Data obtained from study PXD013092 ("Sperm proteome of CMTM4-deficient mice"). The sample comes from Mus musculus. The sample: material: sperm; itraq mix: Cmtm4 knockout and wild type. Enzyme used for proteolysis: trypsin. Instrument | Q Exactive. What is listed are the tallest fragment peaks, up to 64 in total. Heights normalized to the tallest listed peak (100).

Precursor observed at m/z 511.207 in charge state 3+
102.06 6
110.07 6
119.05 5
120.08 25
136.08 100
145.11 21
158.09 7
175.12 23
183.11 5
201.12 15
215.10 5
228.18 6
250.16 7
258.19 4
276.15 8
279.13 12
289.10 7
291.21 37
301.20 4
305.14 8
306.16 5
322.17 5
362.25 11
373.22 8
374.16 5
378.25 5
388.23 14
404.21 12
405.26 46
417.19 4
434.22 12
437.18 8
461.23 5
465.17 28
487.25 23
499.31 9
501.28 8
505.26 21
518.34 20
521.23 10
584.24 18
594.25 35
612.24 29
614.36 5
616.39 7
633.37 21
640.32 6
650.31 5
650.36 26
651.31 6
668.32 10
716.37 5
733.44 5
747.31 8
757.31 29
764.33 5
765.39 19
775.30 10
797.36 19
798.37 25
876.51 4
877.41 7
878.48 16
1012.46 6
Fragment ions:
136.08,Y immonium
594.25,y4
612.24,b3
757.31,y5
465.17,b2
120.08,F immonium
175.12,y1
145.11,cleaved tag
584.24,a3
434.22,y3
775.30,b4
305.14,b1
747.31,a4
437.18,a2
158.09,y1-NH3
306.16,y2
417.19,y3-NH3
Candidate peptides:
* [iTRAQ4plex]-C[Carbamidomethyl]C[Carbamidomethyl]FYYC[Carbamidomethyl]QMR | almost certain
Mods: an iTRAQ 4-plex tag on the N-terminus, carbamidomethylation on C1, carbamidomethylation on C2 and carbamidomethylation on C6
Calculated monoisotopic mass: 1530.5998 Da
Share of listed intensity explained: 41%
Backbone bonds with an ion: 8 of 8
Protein's organism: Mus musculus
Neutral mass: 1530.599 Da
Residues the ladder does not order: none